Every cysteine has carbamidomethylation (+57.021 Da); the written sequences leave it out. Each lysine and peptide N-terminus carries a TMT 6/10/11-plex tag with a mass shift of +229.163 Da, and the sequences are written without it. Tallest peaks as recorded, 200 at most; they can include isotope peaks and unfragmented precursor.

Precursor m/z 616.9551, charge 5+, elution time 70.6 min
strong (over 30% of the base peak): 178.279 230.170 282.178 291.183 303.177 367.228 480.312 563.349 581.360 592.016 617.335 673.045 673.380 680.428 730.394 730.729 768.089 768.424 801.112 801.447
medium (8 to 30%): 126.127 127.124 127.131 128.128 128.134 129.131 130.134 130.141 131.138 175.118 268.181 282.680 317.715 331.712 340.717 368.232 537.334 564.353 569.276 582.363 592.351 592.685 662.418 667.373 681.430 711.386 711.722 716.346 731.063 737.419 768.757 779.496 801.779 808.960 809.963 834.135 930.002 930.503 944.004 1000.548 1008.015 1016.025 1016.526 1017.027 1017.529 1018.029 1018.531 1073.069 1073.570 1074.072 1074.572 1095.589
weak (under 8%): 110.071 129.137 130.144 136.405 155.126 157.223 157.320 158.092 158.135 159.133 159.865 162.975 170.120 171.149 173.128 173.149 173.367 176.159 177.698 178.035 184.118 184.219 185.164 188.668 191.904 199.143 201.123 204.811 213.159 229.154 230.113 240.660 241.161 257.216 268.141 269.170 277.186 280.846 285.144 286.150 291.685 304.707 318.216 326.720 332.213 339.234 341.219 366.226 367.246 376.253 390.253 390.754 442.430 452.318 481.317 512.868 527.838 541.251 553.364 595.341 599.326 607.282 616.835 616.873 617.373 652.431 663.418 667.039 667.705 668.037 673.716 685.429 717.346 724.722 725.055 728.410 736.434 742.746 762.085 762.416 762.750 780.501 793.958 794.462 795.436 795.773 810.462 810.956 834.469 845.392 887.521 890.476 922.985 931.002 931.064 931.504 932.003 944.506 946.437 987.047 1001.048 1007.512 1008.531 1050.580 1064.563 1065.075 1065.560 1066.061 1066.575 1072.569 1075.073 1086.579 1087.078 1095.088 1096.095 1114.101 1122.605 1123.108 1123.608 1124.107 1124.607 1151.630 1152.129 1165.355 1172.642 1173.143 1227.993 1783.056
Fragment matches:
y1: 175.118
y2: 303.177
y4: 569.276
y4 2+: 285.144
y5: 716.346
y6: 845.392
y7: 946.437
y10 2+: 887.521
y10 3+: 592.016
y12 3+: 673.045
y13 3+: 711.386
y14 2+: 1095.088
y14 3+: 730.394
y15 2+: 1151.630
y15 3+: 768.089
y16 3+: 801.112
y17 3+: 834.135
b1: 367.228
b1 2+: 184.118
b2: 480.312
b2 2+: 240.660
b3: 581.360
b3 2+: 291.183
b4: 680.428
b4 2+: 340.717
b5: 779.496
b5 2+: 390.253
y1-NH3: 158.092
y2-NH3: 286.150
y12-NH3 2+: 1000.548
y14-NH3 2+: 1086.579
b3-H2O: 563.349
b3-H2O 2+: 282.178
b4-H2O: 662.418
b4-H2O 2+: 331.712
a1: 339.234
a2: 452.318
a3: 553.364
a4: 652.431
int(VV-CO): 171.149
int(TV-CO): 173.128
int(VL-CO): 185.164
int(VV): 199.143
int(TV): 201.123
int(VL): 213.159
Imm-H: 110.071
cleaved tag: 230.170
reporter ion: 126.127
reporter ion: 127.124
reporter ion: 127.131
reporter ion: 128.128
reporter ion: 128.134
reporter ion: 129.131
reporter ion: 129.137
reporter ion: 130.134
reporter ion: 130.141
reporter ion: 130.144
reporter ion: 131.138
b2 2+ iso1: 241.161
b3-H2O 2+ iso1: 282.680
b3 2+ iso1: 291.685
b4-H2O 2+ iso1: 332.213
b4 2+ iso1: 341.219
b1 iso1: 368.232
b5 2+ iso1: 390.754
b2 iso1: 481.317
b3-H2O iso1: 564.353
b3 iso1: 582.363
y10 3+ iso1: 592.351
y10 3+ iso2: 592.685
b4-H2O iso1: 663.418
y12 3+ iso1: 673.380
y12 3+ iso2: 673.716
b4 iso1: 681.430
y13 3+ iso1: 711.722
y5 iso1: 717.346
y14 3+ iso1: 730.729
y14 3+ iso2: 731.063
y15 3+ iso1: 768.424
y15 3+ iso2: 768.757
b5 iso1: 780.501
y16 3+ iso1: 801.447
y16 3+ iso2: 801.779
y17 3+ iso1: 834.469
y12-NH3 2+ iso1: 1001.048
y14-NH3 2+ iso1: 1087.078
y14 2+ iso1: 1095.589
y14 2+ iso2: 1096.095
y15 2+ iso1: 1152.129
Sequence: HLTVVLGDQDLKKTEFHEQR
Confidence: 99%
PTMs: only the fixed ones
Error: +0.1 ppm
Share of listed intensity explained: 69%
Backbone bonds with an ion: 15 of 19
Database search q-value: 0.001
Order not fixed by the main ion series: Q9-D10, L11-K13, H17-E18

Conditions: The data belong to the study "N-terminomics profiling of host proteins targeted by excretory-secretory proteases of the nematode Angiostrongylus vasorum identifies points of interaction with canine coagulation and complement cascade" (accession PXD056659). The study's record names Canis lupus familiaris and Angiostrongylus vasorum. Recorded for this sample: material: serum; health: healthy; tmt channels: Angiostrongylus vasorum ESP-treated and PBS control, 5 dogs each; extract: post-polymer N-terminal peptides (TAILS). Protein cleavage by trypsin. Setup: Orbitrap Fusion Lumos, HCD.